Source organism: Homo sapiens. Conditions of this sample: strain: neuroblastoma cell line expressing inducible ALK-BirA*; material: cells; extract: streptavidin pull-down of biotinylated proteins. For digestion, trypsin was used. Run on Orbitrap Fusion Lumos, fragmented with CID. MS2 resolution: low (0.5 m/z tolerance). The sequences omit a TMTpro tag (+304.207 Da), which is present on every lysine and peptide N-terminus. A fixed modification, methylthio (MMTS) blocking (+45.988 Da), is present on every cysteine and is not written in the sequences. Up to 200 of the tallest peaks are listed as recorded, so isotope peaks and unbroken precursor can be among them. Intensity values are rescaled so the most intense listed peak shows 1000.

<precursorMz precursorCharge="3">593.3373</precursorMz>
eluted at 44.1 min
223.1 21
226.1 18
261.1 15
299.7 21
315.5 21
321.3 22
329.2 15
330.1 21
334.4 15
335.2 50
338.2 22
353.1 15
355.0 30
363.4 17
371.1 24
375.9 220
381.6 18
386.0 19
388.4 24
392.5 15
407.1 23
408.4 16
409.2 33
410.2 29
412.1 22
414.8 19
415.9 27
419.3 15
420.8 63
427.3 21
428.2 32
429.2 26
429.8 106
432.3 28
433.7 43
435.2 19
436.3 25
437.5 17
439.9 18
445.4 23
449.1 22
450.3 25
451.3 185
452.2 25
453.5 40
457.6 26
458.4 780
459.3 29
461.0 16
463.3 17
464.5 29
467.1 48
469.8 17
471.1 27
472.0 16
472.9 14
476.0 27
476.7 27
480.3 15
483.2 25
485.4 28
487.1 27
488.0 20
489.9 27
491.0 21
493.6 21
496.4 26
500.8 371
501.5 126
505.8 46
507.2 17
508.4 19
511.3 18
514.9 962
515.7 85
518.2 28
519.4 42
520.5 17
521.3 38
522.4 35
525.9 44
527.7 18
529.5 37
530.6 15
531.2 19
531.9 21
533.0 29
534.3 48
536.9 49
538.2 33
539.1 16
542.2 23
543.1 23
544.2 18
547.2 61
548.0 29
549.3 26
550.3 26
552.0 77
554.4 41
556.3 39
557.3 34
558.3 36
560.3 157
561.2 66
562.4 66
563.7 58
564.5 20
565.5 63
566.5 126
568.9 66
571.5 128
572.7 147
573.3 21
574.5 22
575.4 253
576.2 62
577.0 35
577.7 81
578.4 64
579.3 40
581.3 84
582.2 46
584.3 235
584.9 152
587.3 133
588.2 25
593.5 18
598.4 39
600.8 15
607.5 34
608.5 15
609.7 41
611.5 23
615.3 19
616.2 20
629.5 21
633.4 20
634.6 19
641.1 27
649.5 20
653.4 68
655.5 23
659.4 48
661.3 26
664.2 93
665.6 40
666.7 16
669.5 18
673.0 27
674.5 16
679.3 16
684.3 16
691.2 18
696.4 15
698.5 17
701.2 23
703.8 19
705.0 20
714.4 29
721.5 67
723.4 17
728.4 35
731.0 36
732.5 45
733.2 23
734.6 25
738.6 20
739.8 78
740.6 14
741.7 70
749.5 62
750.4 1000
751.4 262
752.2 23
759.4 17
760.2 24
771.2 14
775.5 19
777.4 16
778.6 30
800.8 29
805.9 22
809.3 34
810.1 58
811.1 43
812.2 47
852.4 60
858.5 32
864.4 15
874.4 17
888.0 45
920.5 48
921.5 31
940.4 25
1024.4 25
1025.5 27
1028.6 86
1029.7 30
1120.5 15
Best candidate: EISSHGLPSDK - secure
Modifications: only the fixed ones; Theoretical neutral mass: 1776.9867 Da; Precursor error: +1.9 ppm; Bonds covered: 8 of 10; Protein's organism: Homo sapiens; Neutral mass: 1776.990 Da; Order taken from the database: E1-S3
Assigned peaks: 375.9 y4(2+); 429.8 b5(2+); 451.3 y1; 452.2 y1 isotope; 458.4 b6(2+); 514.9 b7(2+); 566.5 y2; 572.7 y8(2+); 587.3 parent-H2O(3+); 653.4 y3; 664.2 b10(2+) or y10-H2O(2+); 721.5 b4; 750.4 y4; 751.4 y4 isotope; 858.5 b5; 920.5 y6; 921.5 y6 isotope; 1028.6 b7; 1029.7 b7 isotope